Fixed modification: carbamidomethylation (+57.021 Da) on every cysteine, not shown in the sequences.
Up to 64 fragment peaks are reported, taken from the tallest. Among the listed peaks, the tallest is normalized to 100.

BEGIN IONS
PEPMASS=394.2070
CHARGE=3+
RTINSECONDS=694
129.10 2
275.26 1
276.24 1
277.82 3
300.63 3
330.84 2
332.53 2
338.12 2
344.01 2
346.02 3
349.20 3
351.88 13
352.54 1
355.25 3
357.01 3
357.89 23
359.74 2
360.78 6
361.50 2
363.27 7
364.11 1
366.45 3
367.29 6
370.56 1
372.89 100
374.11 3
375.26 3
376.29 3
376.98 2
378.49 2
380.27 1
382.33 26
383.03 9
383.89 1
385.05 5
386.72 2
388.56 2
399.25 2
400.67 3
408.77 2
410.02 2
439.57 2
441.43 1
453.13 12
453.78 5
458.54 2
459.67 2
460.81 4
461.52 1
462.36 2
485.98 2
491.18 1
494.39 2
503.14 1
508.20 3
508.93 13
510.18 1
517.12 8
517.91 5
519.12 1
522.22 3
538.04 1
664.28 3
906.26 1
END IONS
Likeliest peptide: M[Oxidation]QKLM[Oxidation]EIQK
P(correct): 0.90
Alternatives: none found
Monoisotopic mass: 1179.5992 Da; Explained intensity: 7%; Cleavages seen: 1 of 8; Protein match: Protein translocase subunit SecA (secA, A0A2T5IMH3); Species: Trichococcus patagoniensis; Precursor neutral mass: 1179.599 Da; Order not fixed by the main ion series: M1-Q2, K3-K9
Fragment matches: y_7 2+ = 453.13, b_8-H2O 2+ or y_8-NH3 2+ = 508.93

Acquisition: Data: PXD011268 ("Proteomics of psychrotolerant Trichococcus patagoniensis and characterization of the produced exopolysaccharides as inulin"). Biological source: Trichococcus patagoniensis. The sample: strain: DSM 18806T; material: cells; treatment: growth at 30 °C; extract: French press lysate, in-gel tryptic digest; fraction: gel slice a. Enzyme: trypsin. Mass spectrometer: LTQ Orbitrap. Fragmentation method: CID. Fragment tolerance: 0.5 m/z.